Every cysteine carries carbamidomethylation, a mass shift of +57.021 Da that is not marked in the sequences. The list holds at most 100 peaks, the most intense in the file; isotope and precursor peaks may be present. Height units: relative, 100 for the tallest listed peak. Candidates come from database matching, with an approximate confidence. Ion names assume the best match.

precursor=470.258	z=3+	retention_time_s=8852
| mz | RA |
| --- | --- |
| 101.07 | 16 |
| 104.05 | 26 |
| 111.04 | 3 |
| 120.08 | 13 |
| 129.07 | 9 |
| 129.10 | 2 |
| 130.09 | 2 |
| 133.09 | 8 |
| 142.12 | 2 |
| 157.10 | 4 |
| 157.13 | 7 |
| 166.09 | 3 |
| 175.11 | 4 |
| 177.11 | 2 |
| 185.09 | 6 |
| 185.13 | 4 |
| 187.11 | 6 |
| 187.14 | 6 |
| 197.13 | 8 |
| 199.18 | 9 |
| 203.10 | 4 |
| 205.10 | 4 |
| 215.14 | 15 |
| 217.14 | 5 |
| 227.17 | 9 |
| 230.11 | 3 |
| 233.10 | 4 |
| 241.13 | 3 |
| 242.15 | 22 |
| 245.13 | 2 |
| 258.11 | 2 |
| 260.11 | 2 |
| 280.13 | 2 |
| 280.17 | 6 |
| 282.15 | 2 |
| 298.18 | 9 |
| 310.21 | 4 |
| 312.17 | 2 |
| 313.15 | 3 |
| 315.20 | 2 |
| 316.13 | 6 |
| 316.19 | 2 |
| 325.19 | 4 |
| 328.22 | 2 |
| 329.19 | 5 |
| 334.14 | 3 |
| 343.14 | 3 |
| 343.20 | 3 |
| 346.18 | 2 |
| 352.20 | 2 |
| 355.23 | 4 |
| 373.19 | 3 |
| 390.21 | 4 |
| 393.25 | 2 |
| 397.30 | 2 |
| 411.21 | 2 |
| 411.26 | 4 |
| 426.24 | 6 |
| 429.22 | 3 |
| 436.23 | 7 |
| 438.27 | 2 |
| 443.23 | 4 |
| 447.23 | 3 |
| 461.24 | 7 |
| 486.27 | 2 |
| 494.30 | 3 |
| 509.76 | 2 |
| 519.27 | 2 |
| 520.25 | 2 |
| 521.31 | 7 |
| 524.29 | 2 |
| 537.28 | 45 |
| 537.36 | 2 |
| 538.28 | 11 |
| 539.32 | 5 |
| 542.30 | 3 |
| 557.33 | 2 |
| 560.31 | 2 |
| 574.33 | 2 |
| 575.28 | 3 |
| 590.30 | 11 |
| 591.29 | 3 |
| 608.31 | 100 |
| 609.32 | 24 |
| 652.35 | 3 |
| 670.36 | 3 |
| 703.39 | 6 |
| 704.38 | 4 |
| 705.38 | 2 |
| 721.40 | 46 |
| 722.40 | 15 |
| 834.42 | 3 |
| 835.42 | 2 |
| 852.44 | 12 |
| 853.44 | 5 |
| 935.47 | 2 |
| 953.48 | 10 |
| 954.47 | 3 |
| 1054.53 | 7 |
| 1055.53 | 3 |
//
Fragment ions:
y1: 166.09
y2: 280.13
y3: 436.23
y4: 537.28
y5: 608.31
y6: 721.40
y7: 852.44
y8: 953.48
y9: 1054.53
b2: 129.07
b3: 242.15
b4: 355.23
b6: 557.33
y4-H2O: 519.27
y4-NH3: 520.25
y5-H2O: 590.30
y5-NH3: 591.29
y6-H2O: 703.39
y6-H2O++: 352.20
y7-H2O: 834.42
y8-H2O: 935.47
b5-H2O: 438.27
b6-H2O: 539.32
b7-H2O: 670.36
a2: 101.07
int. AI-CO: 157.13
int. TT-CO: 175.11
int. TT-H2O: 185.09
int. AI: 185.13
int. LT-CO: 187.14
int. LT-H2O: 197.13
int. IL-CO: 199.18
int. TT: 203.10
int. TM-CO: 205.10
int. LT: 215.14
int. ML-CO: 217.14
int. IL: 227.17
int. TM: 233.10
int. ML: 245.13
int. LTT-H2O: 298.18
int. ILT-H2O: 310.21
int. TTM-H2O: 316.13
int. LTT: 316.19
int. ILT: 328.22
int. ATR: 329.19
int. TTM: 334.14
int. TML: 346.18
int. ATRN: 443.23
int. LTTM: 447.23
immonium M: 104.05
immonium F: 120.08
y4 13C: 538.28
y5 13C: 609.32
y6 13C: 722.40
y7-H2O 13C: 835.42
y7 13C: 853.44
y9 13C: 1055.53
Ranking:
1) GAILTTMLATRNF	0.99
Mods: none
Elemental formula: C62H105N17O18S
Monoisotopic mass: 1407.7544 Da
Intensity explained: 80%
Bonds covered: 11 of 12
Measured neutral mass: 1407.752 Da
Termini: one end was not made by the enzyme
Stretches of unproven order: G1-A2

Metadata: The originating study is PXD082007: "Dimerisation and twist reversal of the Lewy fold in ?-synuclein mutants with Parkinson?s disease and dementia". Sample: Homo sapiens. Sample details: material: brain; extract: sarkosyl-insoluble fraction; method: label-free LC-MS/MS, Q Exactive Plus. Peptides were generated by digestion with trypsin. Precursors were fragmented using HCD.